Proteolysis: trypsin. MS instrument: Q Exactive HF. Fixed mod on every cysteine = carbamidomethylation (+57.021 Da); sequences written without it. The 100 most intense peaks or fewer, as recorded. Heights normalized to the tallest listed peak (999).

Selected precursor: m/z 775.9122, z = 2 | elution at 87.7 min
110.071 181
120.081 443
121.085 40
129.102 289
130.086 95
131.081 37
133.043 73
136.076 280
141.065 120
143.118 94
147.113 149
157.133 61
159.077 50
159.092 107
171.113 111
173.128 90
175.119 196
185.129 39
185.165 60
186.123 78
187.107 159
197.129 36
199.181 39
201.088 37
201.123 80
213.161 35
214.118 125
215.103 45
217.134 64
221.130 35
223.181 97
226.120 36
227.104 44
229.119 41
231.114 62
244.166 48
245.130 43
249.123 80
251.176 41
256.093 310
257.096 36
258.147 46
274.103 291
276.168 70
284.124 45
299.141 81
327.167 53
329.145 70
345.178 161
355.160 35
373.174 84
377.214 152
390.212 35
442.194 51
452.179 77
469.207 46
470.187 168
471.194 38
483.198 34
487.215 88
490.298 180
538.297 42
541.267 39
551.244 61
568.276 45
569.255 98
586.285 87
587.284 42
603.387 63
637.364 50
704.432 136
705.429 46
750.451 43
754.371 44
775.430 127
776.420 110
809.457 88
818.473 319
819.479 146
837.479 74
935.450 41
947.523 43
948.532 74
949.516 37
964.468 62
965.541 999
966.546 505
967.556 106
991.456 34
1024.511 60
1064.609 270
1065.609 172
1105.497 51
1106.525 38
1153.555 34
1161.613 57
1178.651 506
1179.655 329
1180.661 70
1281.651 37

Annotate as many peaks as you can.
Imm-F (120.081) | Imm-F 13C (121.085) | a_2 (131.081) | b_2-H2O (141.065) | b_2 (159.077) | y_1 (175.119) | internal-VN-CO (186.123) | internal-DV-CO (187.107) | internal-VN (214.118) | internal-DV (215.103) | b_3-H2O (256.093) | b_3-H2O 13C (257.096) | b_3 (274.103) | y_2 (276.168) | internal-DVN (329.145) | a_4 (345.178) | b_4-H2O (355.160) | b_4 (373.174) | y_3 (377.214) | b_5-H2O (469.207) | b_5-NH3 (470.187) | b_5-NH3 13C (471.194) | b_5 (487.215) | y_4 (490.298) | b_6-H2O (568.276) | b_6-NH3 (569.255) | b_6 (586.285) | b_6 13C (587.284) | y_5 (603.387) | y_6 (704.432) | y_6 13C (705.429) | y_7 (818.473) | y_7 13C (819.479) | y_8-H2O (947.523) | y_8 (965.541) | y_8 13C (966.546) | y_8 13C2 (967.556) | y_9 (1064.609) | y_9 13C (1065.609) | y_10 (1178.651) | y_10 13C (1179.655) | y_10 13C2 (1180.661)

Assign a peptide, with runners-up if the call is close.
1. GTDVNVFNTILTTR | high

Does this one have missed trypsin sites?
Zero missed sites.